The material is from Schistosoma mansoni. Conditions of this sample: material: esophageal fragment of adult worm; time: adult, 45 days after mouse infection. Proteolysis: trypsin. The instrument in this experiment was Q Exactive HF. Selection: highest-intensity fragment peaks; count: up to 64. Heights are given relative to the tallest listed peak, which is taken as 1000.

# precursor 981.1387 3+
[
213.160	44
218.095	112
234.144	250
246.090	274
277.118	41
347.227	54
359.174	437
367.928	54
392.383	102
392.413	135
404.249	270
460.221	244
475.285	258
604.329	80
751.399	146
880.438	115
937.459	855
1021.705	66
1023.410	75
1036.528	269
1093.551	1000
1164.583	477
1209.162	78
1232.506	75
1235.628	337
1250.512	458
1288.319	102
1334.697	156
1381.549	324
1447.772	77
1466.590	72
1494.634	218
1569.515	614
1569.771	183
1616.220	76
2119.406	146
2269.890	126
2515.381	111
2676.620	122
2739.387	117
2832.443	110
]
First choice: NMITGTSQADC(+57.02)AMLIVAAGVGEFEAGISK (99%)
Molecular formula: C124H205N33O43S3
Calculated mass: 2940.4031 Da
Mass error: -3.0 ppm
Cleavages seen: 19 of 28
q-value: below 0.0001
Residues the ladder does not order: N1-M2, G5-A12, S28-K29
Fragment matches:
[
213.160	44 = int IV
218.095	112 = a2
234.144	250 = y2
246.090	274 = b2
277.118	41 = int EF
347.227	54 = y3
359.174	437 = b3
367.928	54 = ?
392.383	102 = ?
392.413	135 = ?
404.249	270 = y4
460.221	244 = b4
475.285	258 = y5
604.329	80 = y6
751.399	146 = y7
880.438	115 = y8
937.459	855 = y9
1021.705	66 = ?
1023.410	75 = ?
1036.528	269 = y10
1093.551	1000 = y11
1164.583	477 = y12
1209.162	78 = ?
1232.506	75 = b12-H2O
1235.628	337 = y13
1250.512	458 = b12
1288.319	102 = ?
1334.697	156 = y14
1381.549	324 = b13
1447.772	77 = y15
1466.590	72 = ?
1494.634	218 = b14
1569.515	614 = ?
1569.771	183 = ?
1616.220	76 = ?
2119.406	146 = ?
2269.890	126 = ?
2515.381	111 = ?
2676.620	122 = ?
2739.387	117 = ?
2832.443	110 = ?
]